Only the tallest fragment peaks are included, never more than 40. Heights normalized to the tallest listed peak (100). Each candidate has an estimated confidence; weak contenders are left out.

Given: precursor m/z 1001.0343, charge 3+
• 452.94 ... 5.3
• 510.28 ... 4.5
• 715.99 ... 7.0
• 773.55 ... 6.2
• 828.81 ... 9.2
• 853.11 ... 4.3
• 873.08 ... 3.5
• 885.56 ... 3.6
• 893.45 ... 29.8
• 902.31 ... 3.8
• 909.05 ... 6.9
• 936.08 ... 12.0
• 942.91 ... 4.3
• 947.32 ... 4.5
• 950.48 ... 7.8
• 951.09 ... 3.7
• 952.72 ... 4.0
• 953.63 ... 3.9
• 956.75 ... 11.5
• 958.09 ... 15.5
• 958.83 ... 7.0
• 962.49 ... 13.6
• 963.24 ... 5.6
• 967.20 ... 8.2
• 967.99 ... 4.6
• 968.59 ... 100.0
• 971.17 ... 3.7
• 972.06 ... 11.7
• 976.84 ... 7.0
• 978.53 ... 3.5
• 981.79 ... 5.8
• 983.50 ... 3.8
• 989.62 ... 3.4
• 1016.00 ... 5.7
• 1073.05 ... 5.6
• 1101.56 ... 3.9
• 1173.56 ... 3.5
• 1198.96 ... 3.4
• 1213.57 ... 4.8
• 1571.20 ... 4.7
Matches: {"S[Phospho]GSNDDSDIDIQEDDES[Phospho]DSELEDRR": "35%", "SGS[Phospho]NDDSDIDIQEDDES[Phospho]DSELEDRR": "30%", "SGSNDDS[Phospho]DIDIQEDDES[Phospho]DSELEDRR": "10%", "other": "25%"}
These differ only in where the modification sits.
Measured neutral mass: 3000.081 Da
Assigned peaks under the best match:
452.94	y7++
715.99	y11++
773.55	y12++
828.81	y13-H2O++
853.11	y14-H3PO4++
942.91	b17-H3PO4++
958.09	y15++
967.20	y16-H3PO4++
968.59	p-H3PO4+++
971.17	b9
1016.00	y16++
1101.56	b11-H3PO4
1173.56	y19++

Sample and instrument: Taxon: Mus musculus. Sample details: run type: fraction series; material: testis; extract: phosphopeptides, SCX-IMAC enrichment; fraction: 12. The digestion used trypsin. Peptides were fragmented with CID and the spectra were recorded on LTQ Orbitrap. Low-resolution MS/MS; allow 0.5 m/z on fragment masses.